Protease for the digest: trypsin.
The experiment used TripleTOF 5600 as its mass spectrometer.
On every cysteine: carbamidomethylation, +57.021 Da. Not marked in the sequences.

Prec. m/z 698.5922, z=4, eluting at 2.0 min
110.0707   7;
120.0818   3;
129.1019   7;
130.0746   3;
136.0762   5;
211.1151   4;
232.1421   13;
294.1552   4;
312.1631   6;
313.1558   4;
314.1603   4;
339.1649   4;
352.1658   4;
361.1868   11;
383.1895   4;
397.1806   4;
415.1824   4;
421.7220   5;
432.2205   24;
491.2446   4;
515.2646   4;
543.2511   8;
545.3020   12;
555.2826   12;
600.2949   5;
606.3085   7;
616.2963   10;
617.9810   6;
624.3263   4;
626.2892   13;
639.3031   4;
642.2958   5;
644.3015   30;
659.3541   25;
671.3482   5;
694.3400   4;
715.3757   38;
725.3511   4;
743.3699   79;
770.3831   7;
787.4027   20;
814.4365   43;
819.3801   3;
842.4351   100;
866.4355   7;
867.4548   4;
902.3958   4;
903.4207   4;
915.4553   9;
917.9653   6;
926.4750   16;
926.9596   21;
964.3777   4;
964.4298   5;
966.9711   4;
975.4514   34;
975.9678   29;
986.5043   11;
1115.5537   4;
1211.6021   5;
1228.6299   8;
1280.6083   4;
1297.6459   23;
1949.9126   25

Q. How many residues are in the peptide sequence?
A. Number of residues: 27.

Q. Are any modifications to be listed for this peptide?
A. Yes. Mods: phosphorylation on S16.

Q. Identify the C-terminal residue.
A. It is arginine (R).

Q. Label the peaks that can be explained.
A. 211.12 (b2-17), 232.14 (y2), 361.19 (y3), 397.18 (b4-17), 421.72 (b8^2+), 432.22 (y4), 543.25 (b5), 545.30 (y5), 606.31 (b13^2+), 626.29 (b19^3+), 644.30 (b6), 659.35 (y6), 694.34 (precursor-17^4+), 715.38 (a7), 725.35 (b7-18), 743.37 (b7), 770.38 (y7-17), 787.40 (y7), 819.38 (y15^2+), 842.44 (b8), 903.42 (b18^2+), 915.46 (y8), 926.48 (y19-98^2+), 975.45 (y19^2+), 986.50 (y9), 1115.55 (y10), 1211.60 (b13), 1228.63 (y11), 1280.61 (b25^2+), 1297.65 (y12-98), 1949.91 (y19)

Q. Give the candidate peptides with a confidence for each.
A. AREGETVVPGGTGGKS[Phospho]LEAQQNLAEGR [secure]